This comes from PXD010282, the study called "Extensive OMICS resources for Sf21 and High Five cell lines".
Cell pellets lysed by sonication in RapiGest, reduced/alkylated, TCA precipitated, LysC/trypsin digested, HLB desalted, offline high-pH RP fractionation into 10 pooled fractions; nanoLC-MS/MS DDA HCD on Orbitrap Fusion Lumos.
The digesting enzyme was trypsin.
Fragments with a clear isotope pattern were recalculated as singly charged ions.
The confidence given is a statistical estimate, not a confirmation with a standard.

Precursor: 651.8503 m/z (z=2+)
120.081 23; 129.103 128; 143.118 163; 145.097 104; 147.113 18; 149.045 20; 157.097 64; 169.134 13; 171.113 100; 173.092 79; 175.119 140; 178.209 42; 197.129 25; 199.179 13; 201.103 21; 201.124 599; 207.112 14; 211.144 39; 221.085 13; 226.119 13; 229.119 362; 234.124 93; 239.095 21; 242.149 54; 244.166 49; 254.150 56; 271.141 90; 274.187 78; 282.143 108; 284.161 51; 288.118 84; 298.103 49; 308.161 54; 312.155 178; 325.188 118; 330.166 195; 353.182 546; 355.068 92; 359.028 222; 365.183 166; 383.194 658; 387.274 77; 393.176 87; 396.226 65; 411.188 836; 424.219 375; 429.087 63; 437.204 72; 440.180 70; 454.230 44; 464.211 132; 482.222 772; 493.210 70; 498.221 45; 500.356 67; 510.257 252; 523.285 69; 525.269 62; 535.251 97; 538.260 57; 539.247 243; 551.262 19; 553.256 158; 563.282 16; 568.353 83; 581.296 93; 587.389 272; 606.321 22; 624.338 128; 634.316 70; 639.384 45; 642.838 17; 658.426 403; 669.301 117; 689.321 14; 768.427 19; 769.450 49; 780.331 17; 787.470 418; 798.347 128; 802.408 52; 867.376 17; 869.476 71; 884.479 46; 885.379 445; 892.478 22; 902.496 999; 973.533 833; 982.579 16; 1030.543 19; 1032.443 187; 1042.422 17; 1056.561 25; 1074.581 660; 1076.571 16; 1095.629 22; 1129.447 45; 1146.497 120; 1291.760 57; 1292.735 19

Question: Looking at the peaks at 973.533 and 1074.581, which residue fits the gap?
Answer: gap=101.048; residue=threonine (T); residue mass=101.048

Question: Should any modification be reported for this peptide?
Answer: No, none to report.

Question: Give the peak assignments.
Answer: 145.097 [internal TA-CO], 173.092 [internal TA], 175.119 [y1], 201.124 [a2], 229.119 [b2], 274.187 [y2], 288.118 [internal TAD], 312.155 [b3-H2O], 330.166 [b3], 383.194 [b4-H2O], 387.274 [y3], 498.221 [b5-H2O], 500.356 [y4], 587.389 [y5], 642.838 [p-H2O++], 658.426 [y6], 787.470 [y7], 884.479 [y8-H2O], 902.496 [y8], 973.533 [y9], 1056.561 [y10-H2O], 1074.581 [y10]

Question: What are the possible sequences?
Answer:
* DLTADEASLIVR | 99%